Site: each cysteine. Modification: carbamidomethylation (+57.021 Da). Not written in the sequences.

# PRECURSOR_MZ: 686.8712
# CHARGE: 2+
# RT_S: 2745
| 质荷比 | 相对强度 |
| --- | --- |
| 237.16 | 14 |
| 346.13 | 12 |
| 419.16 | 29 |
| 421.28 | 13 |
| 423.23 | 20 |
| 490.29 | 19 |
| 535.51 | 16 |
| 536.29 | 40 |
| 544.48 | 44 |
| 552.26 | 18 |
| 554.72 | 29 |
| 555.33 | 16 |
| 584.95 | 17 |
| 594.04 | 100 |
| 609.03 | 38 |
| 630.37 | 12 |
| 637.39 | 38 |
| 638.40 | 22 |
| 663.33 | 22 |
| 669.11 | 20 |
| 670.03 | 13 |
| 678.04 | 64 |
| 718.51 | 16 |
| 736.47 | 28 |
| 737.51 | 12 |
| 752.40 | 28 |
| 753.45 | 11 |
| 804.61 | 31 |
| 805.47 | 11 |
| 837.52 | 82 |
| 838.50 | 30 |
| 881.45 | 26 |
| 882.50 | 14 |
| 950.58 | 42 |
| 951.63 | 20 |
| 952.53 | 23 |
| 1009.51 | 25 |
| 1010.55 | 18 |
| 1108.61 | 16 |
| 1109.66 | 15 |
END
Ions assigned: 594.04 [y10 2+] | 837.52 [y7] | 678.04 [p-H2O 2+] | 544.48 [y9 2+] | 950.58 [y8] | 536.29 [b5] | 637.39 [y5 or b6] | 838.50 [y7 13C] | 419.16 [y3 or y7 2+] | 736.47 [y6 or b7] | 423.23 [b4] | 951.63 [y8 13C] | 490.29 [y4] | 535.51 [y9-H2O 2+]
Top hit: ADVHLTVFAPFR
Certainty: 0.99
Chemical formula: C65H97N17O16
Calculated monoisotopic mass: 1371.7299 Da
Share of listed intensity explained: 54%
Backbone bonds with an ion: 5 of 11
Protein: Mitochondrial glycoprotein (Tb11.02.1150, Q386E5)
Residues: 218-229
Measured neutral mass: 1371.728 Da

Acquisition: The sample was sourced from Trypanosoma brucei brucei TREU927. Digestion enzyme: trypsin. These spectra were measured on LTQ Orbitrap Elite. MS2 resolution: low (0.5 m/z tolerance).